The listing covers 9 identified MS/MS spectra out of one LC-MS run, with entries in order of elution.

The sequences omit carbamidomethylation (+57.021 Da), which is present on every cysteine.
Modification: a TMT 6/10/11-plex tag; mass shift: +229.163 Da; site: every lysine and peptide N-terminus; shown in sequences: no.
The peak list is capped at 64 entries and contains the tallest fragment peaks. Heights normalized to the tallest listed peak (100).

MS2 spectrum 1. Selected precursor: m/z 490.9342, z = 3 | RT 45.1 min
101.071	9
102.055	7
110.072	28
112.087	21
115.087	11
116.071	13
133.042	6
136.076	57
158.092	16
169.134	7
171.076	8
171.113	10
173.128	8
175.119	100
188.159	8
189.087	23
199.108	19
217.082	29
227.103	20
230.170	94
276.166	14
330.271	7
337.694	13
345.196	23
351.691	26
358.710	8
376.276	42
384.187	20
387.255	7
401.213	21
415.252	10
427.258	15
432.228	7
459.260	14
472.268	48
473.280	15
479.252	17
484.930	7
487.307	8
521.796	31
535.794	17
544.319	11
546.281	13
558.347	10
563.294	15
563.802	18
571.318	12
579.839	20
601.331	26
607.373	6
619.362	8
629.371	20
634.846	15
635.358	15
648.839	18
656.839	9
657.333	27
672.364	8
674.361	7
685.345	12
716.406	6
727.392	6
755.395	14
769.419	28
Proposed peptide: DSNRPTGIPER (99%)
PTMs: only the fixed ones
Error: +1.2 ppm
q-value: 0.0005
Interpreted peaks: {"175.119": "y1", "401.213": "y3", "571.318": "y5", "672.364": "y6", "769.419": "y7", "563.802": "y10(2+)", "345.196": "b1", "432.228": "b2", "351.691": "b4(2+)", "479.252": "b7(2+)", "535.794": "b8(2+)", "648.839": "b10(2+)", "158.092": "y1-NH3", "384.187": "y3-NH3", "685.345": "b4-NH3", "484.930": "parent-H2O(3+)", "102.055": "imm. E", "112.087": "imm. R-NH3", "230.170": "cleaved tag"}

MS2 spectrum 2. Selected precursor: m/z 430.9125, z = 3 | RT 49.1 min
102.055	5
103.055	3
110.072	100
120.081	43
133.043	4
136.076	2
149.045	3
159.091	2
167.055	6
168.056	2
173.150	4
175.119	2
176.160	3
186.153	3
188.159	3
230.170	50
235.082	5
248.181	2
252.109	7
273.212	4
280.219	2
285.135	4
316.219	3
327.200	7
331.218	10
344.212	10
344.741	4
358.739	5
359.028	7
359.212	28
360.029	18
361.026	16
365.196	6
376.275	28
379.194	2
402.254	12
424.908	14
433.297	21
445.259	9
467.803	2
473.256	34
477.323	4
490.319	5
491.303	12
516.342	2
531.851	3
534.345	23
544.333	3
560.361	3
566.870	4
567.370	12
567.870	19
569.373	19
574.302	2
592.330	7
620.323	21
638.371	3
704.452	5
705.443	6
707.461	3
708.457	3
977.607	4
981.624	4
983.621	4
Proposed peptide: NEFHTGK (99%)
PTMs: only the fixed ones
Error: +1.8 ppm
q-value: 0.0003
Interpreted peaks: {"376.275": "y1", "433.297": "y2", "534.345": "y3", "344.212": "b1", "473.256": "b2", "620.323": "b3", "379.194": "b4(2+)", "327.200": "y4-H2O(2+)", "316.219": "a1", "445.259": "a2", "592.330": "a3", "424.908": "parent-H2O(3+)", "285.135": "int FH", "102.055": "imm. E", "110.072": "imm. H", "120.081": "imm. F", "230.170": "cleaved tag"}

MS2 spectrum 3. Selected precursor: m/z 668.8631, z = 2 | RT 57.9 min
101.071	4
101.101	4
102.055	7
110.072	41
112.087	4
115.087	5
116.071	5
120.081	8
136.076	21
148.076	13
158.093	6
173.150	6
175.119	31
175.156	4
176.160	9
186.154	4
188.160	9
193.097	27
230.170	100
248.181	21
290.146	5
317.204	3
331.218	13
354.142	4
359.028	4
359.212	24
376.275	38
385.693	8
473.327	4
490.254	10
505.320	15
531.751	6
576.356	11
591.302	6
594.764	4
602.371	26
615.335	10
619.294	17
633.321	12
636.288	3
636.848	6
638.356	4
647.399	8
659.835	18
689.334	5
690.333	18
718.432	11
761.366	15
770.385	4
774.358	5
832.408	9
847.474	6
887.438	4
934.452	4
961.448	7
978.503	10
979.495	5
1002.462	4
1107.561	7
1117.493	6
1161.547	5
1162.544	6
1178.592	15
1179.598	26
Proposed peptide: EMEAAAEK (99%)
PTMs: only the fixed ones
Error: +0.5 ppm
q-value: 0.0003
Interpreted peaks: {"376.275": "y1", "505.320": "y2", "576.356": "y3", "647.399": "y4", "718.432": "y5", "847.474": "y6", "978.503": "y7", "359.212": "b1", "490.254": "b2", "619.294": "b3", "690.333": "b4", "761.366": "b5", "832.408": "b6", "961.448": "b7", "331.218": "a1", "591.302": "a3", "102.055": "imm. E", "230.170": "cleaved tag"}

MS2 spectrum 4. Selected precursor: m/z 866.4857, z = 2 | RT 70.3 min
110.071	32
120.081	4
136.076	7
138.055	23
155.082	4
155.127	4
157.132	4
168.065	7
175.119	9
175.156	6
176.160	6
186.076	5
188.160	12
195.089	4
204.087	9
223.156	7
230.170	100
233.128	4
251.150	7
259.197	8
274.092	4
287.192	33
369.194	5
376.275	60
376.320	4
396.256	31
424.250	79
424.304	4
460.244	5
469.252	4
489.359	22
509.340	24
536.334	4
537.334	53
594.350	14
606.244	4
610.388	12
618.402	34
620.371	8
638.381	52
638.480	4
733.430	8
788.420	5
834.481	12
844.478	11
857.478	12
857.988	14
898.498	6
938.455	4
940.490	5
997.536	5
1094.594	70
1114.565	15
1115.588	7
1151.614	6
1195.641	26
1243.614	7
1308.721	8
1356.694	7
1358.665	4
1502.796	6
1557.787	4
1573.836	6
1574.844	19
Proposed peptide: GHLTPYTDELK (99%)
PTMs: only the fixed ones
Error: -2.3 ppm
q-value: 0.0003
Species: Canis lupus
Interpreted peaks: {"376.275": "y1", "489.359": "y2", "618.402": "y3", "733.430": "y4", "834.481": "y5", "997.536": "y6", "1094.594": "y7", "1195.641": "y8", "1308.721": "y9", "287.192": "b1", "424.250": "b2", "537.334": "b3", "638.381": "b4", "898.498": "b6", "1114.565": "b8", "1243.614": "b9", "1356.694": "b10", "620.371": "b4-H2O", "259.197": "a1", "396.256": "a2", "509.340": "a3", "610.388": "a4", "857.478": "parent-H2O(2+)", "223.156": "int HL-CO", "251.150": "int HL", "606.244": "int PYTDE", "110.071": "imm. H", "136.076": "imm. Y", "230.170": "cleaved tag"}

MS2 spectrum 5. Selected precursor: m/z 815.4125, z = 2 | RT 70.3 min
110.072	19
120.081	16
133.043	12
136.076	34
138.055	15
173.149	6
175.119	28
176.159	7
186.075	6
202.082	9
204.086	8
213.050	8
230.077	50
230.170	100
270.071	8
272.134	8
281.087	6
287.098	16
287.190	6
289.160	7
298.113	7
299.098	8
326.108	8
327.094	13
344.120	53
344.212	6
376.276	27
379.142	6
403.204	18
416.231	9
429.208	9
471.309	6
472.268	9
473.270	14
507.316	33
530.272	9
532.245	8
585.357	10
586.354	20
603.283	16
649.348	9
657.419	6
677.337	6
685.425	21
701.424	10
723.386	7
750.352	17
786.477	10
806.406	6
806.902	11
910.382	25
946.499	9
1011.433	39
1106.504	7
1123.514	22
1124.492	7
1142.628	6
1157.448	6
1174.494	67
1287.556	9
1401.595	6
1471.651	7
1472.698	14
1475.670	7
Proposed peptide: GENFTETDMK (99%)
PTMs: only the fixed ones
Error: -1.1 ppm
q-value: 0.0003
Interpreted peaks: {"376.276": "y1", "507.316": "y2", "723.386": "y4", "287.190": "b1", "416.231": "b2", "530.272": "b3", "677.337": "b4", "1123.514": "b8", "1106.504": "b8-NH3", "649.348": "a4", "806.406": "parent-H2O(2+)", "806.902": "parent-NH3(2+)", "120.081": "imm. F", "230.170": "cleaved tag"}

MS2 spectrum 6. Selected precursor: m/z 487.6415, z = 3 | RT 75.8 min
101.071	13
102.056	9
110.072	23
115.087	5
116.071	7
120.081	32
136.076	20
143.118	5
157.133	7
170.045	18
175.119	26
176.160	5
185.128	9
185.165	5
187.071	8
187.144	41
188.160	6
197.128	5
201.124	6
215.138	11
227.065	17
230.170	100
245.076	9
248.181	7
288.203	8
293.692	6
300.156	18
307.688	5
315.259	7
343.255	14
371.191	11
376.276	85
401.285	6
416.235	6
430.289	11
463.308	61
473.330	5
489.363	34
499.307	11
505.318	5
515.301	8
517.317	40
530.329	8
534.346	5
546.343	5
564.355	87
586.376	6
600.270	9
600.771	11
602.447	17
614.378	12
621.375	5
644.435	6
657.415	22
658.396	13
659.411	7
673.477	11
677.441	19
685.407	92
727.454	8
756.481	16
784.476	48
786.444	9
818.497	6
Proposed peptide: LSSPAVITSK (99%)
PTMs: only the fixed ones
Error: +0.7 ppm
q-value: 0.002
Species: Canis lupus
Interpreted peaks: {"376.276": "y1", "463.308": "y2", "564.355": "y3", "677.441": "y4", "343.255": "b1", "430.289": "b2", "517.317": "b3", "685.407": "b5", "784.476": "b6", "546.343": "y3-H2O", "499.307": "b3-H2O", "315.259": "a1", "657.415": "a5", "756.481": "a6", "187.144": "int IT-CO", "197.128": "int IT-H2O", "215.138": "int IT", "230.170": "cleaved tag"}

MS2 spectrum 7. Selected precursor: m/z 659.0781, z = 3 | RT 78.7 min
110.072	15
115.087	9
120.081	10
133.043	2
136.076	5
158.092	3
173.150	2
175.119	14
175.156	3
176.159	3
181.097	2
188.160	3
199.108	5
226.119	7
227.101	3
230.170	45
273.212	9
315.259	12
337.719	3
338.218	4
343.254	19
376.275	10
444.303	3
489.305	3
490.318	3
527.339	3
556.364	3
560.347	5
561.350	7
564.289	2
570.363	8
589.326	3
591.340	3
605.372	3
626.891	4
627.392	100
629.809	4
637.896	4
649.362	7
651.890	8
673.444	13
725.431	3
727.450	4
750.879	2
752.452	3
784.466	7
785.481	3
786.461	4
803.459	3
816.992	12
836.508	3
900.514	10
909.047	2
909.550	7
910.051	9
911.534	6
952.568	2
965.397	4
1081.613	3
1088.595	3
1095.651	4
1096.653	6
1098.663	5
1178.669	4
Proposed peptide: LPVKNEYPSIK (90%)
PTMs: only the fixed ones
Error: +0.1 ppm
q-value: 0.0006
Interpreted peaks: {"376.275": "y1", "673.444": "y4", "836.508": "y5", "816.992": "y10(2+)", "343.254": "b1", "570.363": "b6(2+)", "651.890": "b7(2+)", "315.259": "a1", "136.076": "imm. Y", "230.170": "cleaved tag"}

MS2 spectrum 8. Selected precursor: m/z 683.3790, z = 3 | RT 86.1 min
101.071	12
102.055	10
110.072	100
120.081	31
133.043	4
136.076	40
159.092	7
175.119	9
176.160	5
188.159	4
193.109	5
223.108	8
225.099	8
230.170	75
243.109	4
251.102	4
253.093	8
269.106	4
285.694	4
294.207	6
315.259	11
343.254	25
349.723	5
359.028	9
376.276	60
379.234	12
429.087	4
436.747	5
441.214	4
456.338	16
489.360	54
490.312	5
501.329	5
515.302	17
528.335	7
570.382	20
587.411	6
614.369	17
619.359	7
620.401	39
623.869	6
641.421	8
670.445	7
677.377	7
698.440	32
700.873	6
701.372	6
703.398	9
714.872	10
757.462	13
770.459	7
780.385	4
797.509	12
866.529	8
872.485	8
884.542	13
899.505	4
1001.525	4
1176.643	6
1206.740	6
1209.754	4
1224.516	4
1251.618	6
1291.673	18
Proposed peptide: ILNQVSYEDHMLK (99%)
PTMs: only the fixed ones
Error: -1.3 ppm
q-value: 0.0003
Species: Canis lupus
Interpreted peaks: {"376.276": "y1", "489.360": "y2", "620.401": "y3", "757.462": "y4", "379.234": "y4(2+)", "872.485": "y5", "436.747": "y5(2+)", "1001.525": "y6", "1251.618": "y8", "343.254": "b1", "456.338": "b2", "570.382": "b3", "698.440": "b4", "797.509": "b5", "884.542": "b6", "1176.643": "b8", "1291.673": "b9", "714.872": "b10(2+)", "780.385": "b11(2+)", "866.529": "b6-H2O", "315.259": "a1", "670.445": "a4", "677.377": "parent-H2O(3+)", "223.108": "int SY-CO", "225.099": "int DH-CO", "243.109": "int NQ", "251.102": "int SY", "253.093": "int DH", "269.106": "int HM", "101.071": "imm. Q", "102.055": "imm. E", "110.072": "imm. H", "136.076": "imm. Y", "230.170": "cleaved tag"}

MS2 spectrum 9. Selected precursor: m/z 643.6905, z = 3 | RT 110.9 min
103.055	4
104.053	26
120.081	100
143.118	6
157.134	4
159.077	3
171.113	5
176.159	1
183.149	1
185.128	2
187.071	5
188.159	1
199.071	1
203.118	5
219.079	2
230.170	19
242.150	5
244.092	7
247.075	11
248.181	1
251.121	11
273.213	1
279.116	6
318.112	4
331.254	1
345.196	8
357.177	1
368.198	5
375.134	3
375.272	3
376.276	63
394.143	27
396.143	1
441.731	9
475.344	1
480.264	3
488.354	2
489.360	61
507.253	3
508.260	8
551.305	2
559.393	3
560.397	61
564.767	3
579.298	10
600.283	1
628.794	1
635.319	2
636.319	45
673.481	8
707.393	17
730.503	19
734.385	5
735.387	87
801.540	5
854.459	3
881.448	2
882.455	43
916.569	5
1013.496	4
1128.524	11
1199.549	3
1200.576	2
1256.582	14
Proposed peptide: DYAGVFMDAGLALK (99%)
PTMs: only the fixed ones
Error: +0.7 ppm
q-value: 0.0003
Species: Canis lupus
Interpreted peaks: {"376.276": "y1", "489.360": "y2", "560.397": "y3", "673.481": "y4", "730.503": "y5", "801.540": "y6", "916.569": "y7", "345.196": "b1", "508.260": "b2", "579.298": "b3", "636.319": "b4", "735.387": "b5", "882.455": "b6", "1013.496": "b7", "1128.524": "b8", "1199.549": "b9", "1256.582": "b10", "480.264": "a2", "551.305": "a3", "707.393": "a5", "854.459": "a6", "143.118": "int GL-CO", "157.134": "int LA-CO", "159.077": "int DA-CO", "171.113": "int GL", "185.128": "int LA", "187.071": "int DA", "219.079": "int MD-CO", "242.150": "int AGL", "244.092": "int DAG", "247.075": "int MD", "251.121": "int FM-CO", "279.116": "int FM", "318.112": "int MDA", "357.177": "int DAGL", "375.134": "int MDAG", "394.143": "int FMD", "104.053": "imm. M", "120.081": "imm. F", "230.170": "cleaved tag"}

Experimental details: Source organism: Canis lupus familiaris. Cerebrospinal fluid proteomes of healthy dogs, dogs with idiopathic epilepsy with or without antiepileptic medication, and dogs with seizures due to structural brain abnormalities were compared. Individual samples were TMT-labelled and multiplexed with a pooled internal standard. Sample conditions: material: cerebrospinal fluid. The enzyme used for digestion was trypsin. Measured on Q Exactive Plus.